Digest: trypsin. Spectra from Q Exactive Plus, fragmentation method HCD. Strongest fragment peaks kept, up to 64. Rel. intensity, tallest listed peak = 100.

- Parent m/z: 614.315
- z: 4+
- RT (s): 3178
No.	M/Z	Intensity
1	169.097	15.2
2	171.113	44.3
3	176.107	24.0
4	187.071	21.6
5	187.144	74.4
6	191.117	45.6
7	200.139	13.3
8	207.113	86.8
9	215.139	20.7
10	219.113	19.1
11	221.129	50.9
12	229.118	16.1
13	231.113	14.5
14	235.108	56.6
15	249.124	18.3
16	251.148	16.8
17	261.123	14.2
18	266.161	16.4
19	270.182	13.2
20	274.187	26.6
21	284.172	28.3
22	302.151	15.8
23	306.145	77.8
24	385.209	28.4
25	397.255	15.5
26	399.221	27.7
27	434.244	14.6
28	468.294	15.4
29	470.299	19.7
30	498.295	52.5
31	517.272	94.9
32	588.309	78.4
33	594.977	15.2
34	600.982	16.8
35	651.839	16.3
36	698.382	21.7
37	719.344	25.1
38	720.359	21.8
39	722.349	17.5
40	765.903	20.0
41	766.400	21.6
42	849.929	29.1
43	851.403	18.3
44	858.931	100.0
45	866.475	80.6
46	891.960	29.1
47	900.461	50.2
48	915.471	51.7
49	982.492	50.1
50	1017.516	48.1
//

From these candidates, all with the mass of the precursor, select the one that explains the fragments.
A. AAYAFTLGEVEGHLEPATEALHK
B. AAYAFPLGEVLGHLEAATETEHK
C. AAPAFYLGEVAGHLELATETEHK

Choose A, AAYAFTLGEVEGHLEPATEALHK.

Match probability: 99%
Matched peaks: y2-18 (266.161), y2 (284.172), b3 (306.145), y7(2+) (385.209), y3 (397.255), int. LGEV (399.221), y4 (468.294), y12(2+) (651.839), y6 (698.382), b7-18 (720.359), y14(2+) (765.903), y14(2+)+i (766.400), y16-18(2+) (849.929), y16(2+) (858.931), y8 (866.475), y17(2+) (915.471)